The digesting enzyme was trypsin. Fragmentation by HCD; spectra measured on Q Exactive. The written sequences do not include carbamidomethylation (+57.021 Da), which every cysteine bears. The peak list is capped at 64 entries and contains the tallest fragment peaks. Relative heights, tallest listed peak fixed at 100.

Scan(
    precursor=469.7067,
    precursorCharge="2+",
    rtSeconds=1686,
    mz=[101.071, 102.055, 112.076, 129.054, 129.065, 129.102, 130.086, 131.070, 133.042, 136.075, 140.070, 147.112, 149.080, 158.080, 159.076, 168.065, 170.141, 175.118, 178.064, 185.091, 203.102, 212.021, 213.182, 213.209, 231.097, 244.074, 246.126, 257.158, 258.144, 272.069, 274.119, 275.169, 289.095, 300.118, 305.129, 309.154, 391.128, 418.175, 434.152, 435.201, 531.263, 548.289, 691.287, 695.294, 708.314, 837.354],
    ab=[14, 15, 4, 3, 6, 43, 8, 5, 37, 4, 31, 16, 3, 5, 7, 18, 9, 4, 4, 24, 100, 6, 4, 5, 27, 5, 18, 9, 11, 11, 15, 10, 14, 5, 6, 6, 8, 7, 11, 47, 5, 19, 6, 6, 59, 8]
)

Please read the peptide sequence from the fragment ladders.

The 2+ precursor at m/z 469.7067 corresponds to a neutral mass of 937.399 Da.

Reading the y ions from the C-terminus, with water plus a proton (19.018) as the start:
y1 147.112: +128.094 = K
y2 275.169: +128.057 = Q
y3 435.201: +160.032 = C(+57.02)
y4 548.289: +113.088 = L/I
y5 708.314: +160.025 = C(+57.02)
y6 837.354: +129.040 = E
MH+ - last y ion: 101.05 = T

The b series is read from the N-terminus and starts from a proton (1.007):
b2 231.097: +230.090 = a gap (could be E + T, or M + V, in either order)
b3 391.128: +160.031 = C(+57.02)

Record: peptide TECICQK, matched; mass 937.400 Da, calculated. The masses do not tell L from I, so that choice is not read from the ladders.

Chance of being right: 99%
Assigned peaks:
- 101.07: imm. Q
- 102.06: imm. E
- 129.10: y1-H2O
- 130.09: y1-NH3
- 133.04: imm. C(cam)
- 147.11: y1
- 203.10: a2
- 231.10: b2
- 246.13: int. CI-CO
- 257.16: y2-H2O
- 258.14: y2-NH3
- 274.12: int. CI
- 275.17: y2
- 289.10: int. CQ
- 391.13: b3
- 418.18: y3-NH3
- 434.15: int. CIC
- 435.20: y3
- 531.26: y4-NH3
- 548.29: y4
- 691.29: y5-NH3
- 708.31: y5
- 837.35: y6